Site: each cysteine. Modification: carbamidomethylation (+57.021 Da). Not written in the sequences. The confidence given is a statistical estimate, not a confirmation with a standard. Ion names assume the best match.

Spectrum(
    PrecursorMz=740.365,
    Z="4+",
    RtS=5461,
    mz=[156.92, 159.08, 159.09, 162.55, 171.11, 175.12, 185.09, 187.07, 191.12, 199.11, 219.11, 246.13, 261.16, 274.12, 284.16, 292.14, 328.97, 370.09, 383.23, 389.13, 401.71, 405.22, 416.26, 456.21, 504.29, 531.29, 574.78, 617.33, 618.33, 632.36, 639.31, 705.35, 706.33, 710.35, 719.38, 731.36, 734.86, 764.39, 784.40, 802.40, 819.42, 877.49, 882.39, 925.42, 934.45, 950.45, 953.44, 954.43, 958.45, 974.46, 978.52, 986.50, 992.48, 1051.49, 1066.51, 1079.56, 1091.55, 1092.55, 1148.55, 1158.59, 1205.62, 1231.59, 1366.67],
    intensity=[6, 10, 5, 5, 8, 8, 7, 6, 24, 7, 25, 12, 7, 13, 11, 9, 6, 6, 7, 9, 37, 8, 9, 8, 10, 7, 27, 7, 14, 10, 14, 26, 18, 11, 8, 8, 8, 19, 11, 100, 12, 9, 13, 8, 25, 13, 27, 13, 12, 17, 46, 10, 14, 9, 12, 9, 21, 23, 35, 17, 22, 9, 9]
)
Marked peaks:
175.12	y1
416.26	y3
531.29	y4
618.33	y5
705.35	y6
802.40	y7
401.71	y7^2
1158.59	y11
1366.67	y13
934.45	y17^2
292.14	b3
405.22	b4
504.29	b5
632.36	b6
719.38	b7
992.48	b10
1091.55	b11
784.40	y7-H2O
710.35	y14-H2O^2
974.46	b10-H2O
159.08	int. GT
185.09	int. PS
187.07	int. N[Deamidated]A
159.09	immonium W
1092.55	b11 isotope
Best candidate: GPHLVQSDGTVPFWAHAGN[Deamidated]AIPSSDQIR (strong)
Monoisotopic mass: 2957.4420 Da
Taxon: Homo sapiens

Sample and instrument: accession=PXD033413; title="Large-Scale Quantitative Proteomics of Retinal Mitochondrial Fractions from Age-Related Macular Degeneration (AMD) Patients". Material from Homo sapiens was analysed. The protease here was trypsin. What were the spectra measured on? Orbitrap Fusion Lumos.